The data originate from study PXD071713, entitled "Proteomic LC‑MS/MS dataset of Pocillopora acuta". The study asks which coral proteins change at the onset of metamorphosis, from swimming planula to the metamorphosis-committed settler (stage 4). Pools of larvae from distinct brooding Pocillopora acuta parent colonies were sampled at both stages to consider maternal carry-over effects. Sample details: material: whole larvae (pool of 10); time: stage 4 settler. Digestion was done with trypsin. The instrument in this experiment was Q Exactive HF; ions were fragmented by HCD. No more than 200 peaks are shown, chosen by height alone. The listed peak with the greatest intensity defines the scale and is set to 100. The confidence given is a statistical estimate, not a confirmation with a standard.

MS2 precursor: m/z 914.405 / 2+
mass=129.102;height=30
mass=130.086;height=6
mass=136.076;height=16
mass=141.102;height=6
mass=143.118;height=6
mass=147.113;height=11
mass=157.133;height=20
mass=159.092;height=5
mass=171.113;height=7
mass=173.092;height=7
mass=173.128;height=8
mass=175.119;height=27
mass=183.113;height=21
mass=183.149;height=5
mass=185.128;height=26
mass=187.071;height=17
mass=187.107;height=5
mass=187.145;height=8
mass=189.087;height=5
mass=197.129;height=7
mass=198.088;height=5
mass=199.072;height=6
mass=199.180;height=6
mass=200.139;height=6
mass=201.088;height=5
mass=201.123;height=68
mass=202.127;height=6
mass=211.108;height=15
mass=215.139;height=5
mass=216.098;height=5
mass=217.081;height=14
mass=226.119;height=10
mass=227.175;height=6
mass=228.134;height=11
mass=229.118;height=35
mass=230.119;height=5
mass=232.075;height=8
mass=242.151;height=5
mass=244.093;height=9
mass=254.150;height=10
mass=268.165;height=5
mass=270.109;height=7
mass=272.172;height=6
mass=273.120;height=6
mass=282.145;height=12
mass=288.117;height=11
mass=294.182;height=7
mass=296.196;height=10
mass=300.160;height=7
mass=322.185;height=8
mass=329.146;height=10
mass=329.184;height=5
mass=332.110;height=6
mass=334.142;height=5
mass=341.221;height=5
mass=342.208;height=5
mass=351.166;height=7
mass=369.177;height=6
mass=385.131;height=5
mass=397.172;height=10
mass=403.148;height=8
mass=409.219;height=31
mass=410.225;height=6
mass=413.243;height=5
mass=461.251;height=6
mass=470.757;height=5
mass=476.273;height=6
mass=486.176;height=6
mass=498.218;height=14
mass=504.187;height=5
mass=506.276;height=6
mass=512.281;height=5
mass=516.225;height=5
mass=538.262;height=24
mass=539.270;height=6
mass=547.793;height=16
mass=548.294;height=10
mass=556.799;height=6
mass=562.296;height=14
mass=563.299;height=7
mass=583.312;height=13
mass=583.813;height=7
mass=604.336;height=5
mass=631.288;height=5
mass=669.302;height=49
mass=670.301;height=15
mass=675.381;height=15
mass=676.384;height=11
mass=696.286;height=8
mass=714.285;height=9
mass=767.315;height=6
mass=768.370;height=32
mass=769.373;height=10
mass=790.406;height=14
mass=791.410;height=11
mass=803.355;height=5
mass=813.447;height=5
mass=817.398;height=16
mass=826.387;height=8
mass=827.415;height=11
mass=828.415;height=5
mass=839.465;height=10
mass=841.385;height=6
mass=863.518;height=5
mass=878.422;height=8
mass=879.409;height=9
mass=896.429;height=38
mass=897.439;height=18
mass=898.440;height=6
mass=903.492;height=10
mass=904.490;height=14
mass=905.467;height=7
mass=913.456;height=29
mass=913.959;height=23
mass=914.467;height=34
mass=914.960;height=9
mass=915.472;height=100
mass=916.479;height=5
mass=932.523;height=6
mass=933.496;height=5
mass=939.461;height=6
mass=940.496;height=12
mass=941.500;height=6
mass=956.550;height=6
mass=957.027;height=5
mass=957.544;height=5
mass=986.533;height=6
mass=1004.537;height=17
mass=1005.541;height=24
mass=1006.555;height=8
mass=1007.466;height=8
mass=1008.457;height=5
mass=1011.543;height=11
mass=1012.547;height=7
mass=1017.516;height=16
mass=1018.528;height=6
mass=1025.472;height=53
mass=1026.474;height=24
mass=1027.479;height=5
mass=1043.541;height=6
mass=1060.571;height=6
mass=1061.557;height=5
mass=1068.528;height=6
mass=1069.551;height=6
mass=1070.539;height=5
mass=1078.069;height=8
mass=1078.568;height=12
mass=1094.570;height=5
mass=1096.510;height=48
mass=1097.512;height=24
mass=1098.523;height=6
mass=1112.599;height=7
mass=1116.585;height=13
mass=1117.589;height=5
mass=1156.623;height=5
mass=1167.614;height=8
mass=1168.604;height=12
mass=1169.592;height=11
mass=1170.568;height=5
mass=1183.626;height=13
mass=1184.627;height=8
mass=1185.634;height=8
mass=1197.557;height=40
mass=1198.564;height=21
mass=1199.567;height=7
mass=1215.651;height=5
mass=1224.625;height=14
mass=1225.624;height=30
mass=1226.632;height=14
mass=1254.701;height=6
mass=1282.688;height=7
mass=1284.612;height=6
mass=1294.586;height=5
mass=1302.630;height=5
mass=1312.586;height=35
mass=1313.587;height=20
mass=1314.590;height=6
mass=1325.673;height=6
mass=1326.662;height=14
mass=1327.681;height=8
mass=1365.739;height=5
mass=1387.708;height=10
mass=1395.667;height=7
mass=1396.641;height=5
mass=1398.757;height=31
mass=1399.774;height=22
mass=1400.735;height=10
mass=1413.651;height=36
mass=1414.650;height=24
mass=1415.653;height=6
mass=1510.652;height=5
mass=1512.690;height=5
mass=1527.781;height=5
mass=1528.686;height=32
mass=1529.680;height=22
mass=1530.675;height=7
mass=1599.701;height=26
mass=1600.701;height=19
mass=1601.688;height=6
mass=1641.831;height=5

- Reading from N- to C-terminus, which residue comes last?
  R, arginine.

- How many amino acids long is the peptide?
  16 residues.

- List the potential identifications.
  EVADTDTAEQVMESFR [0.99]

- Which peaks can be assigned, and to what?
  * 175.119 = y1
* 322.185 = y2
* 409.219 = y3
* 538.262 = y4
* 669.302 = y5
* 768.370 = y6
* 896.429 = y7
* 1025.472 = y8
* 1096.510 = y9
* 1197.557 = y10
* 1312.586 = y11
* 1599.701 = y14
* 229.118 = b2
* 516.225 = b5
* 878.422 = y7-H2O
* 879.409 = y7-NH3
* 1007.466 = y8-H2O
* 1510.652 = y13-H2O
* 211.108 = b2-H2O
* 282.145 = b3-H2O
* 397.172 = b4-H2O
* 498.218 = b5-H2O
* 201.123 = a2
* 143.118 = internal VA-CO
* 171.113 = internal VA
* 173.092 = internal TA
* 187.071 = internal AD
* 189.087 = internal DT-CO
* 199.072 = internal DT-H2O
* 200.139 = internal QV-CO
* 201.088 = internal AE
* 217.081 = internal DT
* 228.134 = internal QV
* 270.109 = internal ADT-H2O
* 288.117 = internal ADT
* 329.146 = internal AEQ
* 332.110 = internal DTD
* 403.148 = internal ADTD
* 202.127 = a2 M+1
* 230.119 = b2 M+1
* 410.225 = y3 M+1
* 539.270 = y4 M+1
* 670.301 = y5 M+1
* 769.373 = y6 M+1
* 897.439 = y7 M+1
* 898.440 = y7 M+2
* 1026.474 = y8 M+1
* 1027.479 = y8 M+2
* 1097.512 = y9 M+1
* 1098.523 = y9 M+2
* 1198.564 = y10 M+1
* 1199.567 = y10 M+2
* 1313.587 = y11 M+1
* 1314.590 = y11 M+2
* 1600.701 = y14 M+1